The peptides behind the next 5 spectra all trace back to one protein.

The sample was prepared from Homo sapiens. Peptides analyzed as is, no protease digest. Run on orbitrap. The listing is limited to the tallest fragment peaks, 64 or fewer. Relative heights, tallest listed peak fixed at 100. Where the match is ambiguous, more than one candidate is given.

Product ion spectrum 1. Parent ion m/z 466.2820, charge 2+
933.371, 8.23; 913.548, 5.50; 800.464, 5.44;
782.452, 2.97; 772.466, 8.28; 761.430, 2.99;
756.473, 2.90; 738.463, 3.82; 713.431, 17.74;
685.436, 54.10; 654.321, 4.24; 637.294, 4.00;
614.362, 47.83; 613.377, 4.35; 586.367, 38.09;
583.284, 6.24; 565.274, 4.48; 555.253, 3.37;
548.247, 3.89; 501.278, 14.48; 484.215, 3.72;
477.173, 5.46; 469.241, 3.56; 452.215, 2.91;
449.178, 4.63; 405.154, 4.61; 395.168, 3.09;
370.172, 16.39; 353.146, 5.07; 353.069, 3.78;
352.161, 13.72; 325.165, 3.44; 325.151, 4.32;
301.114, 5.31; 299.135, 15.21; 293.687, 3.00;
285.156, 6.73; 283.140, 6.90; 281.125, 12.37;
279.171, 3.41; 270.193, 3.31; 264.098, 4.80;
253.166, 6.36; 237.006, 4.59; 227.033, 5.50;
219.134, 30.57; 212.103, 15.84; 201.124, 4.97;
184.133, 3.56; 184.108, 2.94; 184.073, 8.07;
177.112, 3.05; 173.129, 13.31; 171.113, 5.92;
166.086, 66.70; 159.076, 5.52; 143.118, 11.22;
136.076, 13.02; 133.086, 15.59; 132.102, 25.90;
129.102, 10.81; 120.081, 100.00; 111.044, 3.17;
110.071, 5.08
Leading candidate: IRSSGIVSL
Chance of being right: 0.99
Other possibilities: none in contention
Identified fragments:
ion	m/z
y1	132.102
y2	219.134
b2	270.193
b5	501.278
b6	614.362
b7	713.431
b8	800.464
y2-H2O	201.124
b2-NH3	253.166
b8-H2O	782.452
a6	586.367
a7	685.436
a8	772.466

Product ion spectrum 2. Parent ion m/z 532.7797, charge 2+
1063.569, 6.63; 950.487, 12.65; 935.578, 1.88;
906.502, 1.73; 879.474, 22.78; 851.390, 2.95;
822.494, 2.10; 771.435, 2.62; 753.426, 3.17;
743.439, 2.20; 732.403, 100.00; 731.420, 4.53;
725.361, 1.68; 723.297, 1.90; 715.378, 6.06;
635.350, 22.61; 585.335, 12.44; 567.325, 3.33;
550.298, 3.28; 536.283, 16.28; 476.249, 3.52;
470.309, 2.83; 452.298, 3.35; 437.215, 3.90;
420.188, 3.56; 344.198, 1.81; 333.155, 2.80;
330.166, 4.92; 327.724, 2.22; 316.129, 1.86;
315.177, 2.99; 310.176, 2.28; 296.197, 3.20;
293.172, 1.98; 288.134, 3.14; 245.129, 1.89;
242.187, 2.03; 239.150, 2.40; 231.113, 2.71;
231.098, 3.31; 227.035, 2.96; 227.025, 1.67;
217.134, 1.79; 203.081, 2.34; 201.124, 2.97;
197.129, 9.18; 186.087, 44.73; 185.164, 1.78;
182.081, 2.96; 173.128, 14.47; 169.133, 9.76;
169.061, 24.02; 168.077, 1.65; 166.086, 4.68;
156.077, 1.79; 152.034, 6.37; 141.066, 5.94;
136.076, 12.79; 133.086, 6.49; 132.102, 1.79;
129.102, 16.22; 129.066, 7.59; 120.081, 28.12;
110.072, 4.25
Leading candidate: GQFPVVRDF
Chance of being right: 0.99
Other possibilities: none in contention
Identified fragments:
ion	m/z
y1	166.086
y3	437.215
y4	536.283
y5	635.350
y6	732.403
y7	879.474
b2	186.087
b3	333.155
y3-NH3	420.188
y6-NH3	715.378
b2-H2O	168.077
b2-NH3	169.061
b3-NH3	316.129
int PV-CO	169.133
int PV	197.129
int FP-CO	217.134
int FP	245.129
int PVV	296.197
int FPV	344.198
int PVVR	452.298
int PVVRD	567.325
F immonium	120.081

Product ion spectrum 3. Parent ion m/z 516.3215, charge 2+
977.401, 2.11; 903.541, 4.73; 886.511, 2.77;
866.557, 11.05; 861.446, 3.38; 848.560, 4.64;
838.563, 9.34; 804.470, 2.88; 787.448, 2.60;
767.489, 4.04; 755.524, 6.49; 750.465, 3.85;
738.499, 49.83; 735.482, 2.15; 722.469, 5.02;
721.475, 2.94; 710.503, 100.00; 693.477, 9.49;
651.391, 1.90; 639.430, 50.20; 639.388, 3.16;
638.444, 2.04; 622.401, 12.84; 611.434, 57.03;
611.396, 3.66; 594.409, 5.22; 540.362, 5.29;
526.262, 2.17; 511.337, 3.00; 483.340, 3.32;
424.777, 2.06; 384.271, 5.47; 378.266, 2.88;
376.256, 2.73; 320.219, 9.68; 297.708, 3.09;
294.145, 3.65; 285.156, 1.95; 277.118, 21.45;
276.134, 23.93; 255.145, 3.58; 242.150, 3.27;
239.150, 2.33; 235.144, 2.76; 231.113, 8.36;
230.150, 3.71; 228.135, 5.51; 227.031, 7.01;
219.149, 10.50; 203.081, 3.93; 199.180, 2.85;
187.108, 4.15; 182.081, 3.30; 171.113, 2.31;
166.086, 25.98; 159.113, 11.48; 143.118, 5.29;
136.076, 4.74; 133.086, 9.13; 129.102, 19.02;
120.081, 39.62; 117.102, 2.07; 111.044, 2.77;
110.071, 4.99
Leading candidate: KVRVGVVQF
Chance of being right: 0.99
Other possibilities: none in contention
Identified fragments:
ion	m/z
y1	166.086
y2	294.145
y7	804.470
y8	903.541
b3	384.271
b4	483.340
b5	540.362
b6	639.430
b6²⁺	320.219
b7	738.499
b8	866.557
y2-H2O	276.134
y2-NH3	277.118
y7-NH3	787.448
y8-NH3	886.511
b6-NH3	622.401
b7-NH3	721.475
b8-H2O²⁺	424.777
a6	611.434
a7	710.503
a8	838.563
int VQ	228.135
F immonium	120.081

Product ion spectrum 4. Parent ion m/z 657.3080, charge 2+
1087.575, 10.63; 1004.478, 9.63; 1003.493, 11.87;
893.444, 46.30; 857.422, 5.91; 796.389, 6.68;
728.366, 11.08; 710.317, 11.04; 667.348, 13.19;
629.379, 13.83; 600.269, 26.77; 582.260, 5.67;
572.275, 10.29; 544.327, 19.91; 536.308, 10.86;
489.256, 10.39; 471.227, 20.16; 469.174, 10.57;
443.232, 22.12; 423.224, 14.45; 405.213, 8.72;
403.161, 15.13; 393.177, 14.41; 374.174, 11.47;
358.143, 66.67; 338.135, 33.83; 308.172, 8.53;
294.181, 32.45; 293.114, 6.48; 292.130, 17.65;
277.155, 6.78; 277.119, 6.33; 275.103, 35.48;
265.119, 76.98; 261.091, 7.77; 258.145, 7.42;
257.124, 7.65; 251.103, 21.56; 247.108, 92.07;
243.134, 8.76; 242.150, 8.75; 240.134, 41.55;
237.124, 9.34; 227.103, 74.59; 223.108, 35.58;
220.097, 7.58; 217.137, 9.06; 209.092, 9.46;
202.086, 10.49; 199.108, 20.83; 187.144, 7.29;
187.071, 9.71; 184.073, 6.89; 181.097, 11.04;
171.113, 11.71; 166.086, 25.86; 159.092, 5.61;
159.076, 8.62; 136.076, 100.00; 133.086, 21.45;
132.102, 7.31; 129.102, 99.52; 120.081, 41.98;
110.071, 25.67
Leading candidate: EYQPEMLEKF
Chance of being right: 0.99
Other possibilities: none in contention
Identified fragments:
ion	m/z
y1	166.086
y2	294.181
y3	423.224
y4	536.308
y5	667.348
y6	796.389
y7	893.444
b2	293.114
y2-NH3	277.155
y3-H2O	405.213
y8-H2O	1003.493
y8-NH3	1004.478
b2-H2O	275.103
b3-H2O	403.161
a2	265.119
a3	393.177
int PEM	358.143
int EML	374.174
int PEML	471.227
int PEMLE	600.269
int PEMLEK	728.366
F immonium	120.081
Y immonium	136.076

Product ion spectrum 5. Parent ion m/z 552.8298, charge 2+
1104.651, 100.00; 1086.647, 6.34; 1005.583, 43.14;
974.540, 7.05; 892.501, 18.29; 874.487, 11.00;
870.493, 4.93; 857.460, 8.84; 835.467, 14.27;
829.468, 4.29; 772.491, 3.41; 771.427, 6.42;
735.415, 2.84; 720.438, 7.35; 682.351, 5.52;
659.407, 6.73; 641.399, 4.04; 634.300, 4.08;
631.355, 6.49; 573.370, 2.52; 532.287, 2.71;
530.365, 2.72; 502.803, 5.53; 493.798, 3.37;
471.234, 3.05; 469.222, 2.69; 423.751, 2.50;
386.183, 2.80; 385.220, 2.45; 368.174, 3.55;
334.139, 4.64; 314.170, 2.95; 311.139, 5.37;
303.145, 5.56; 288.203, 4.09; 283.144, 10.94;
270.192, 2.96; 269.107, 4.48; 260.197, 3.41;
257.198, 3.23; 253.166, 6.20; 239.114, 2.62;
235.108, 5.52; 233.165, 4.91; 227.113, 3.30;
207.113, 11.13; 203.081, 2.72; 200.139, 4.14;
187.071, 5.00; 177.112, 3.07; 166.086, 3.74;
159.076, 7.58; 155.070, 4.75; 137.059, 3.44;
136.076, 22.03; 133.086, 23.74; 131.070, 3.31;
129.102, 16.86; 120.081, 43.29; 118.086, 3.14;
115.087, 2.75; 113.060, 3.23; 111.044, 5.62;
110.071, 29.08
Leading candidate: IRDFVSRIV
Chance of being right: 0.99
Other possibilities: none in contention
Identified fragments:
ion	m/z
y1	118.086
y5	573.370
y6	720.438
y7	835.467
b2	270.192
b3	385.220
b4	532.287
b5	631.355
b7	874.487
y8-NH3	974.540
b2-NH3	253.166
b7-NH3	857.460
p	1104.651
F immonium	120.081

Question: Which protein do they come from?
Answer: Collagen alpha-3(VI) chain (COL6A3, P12111).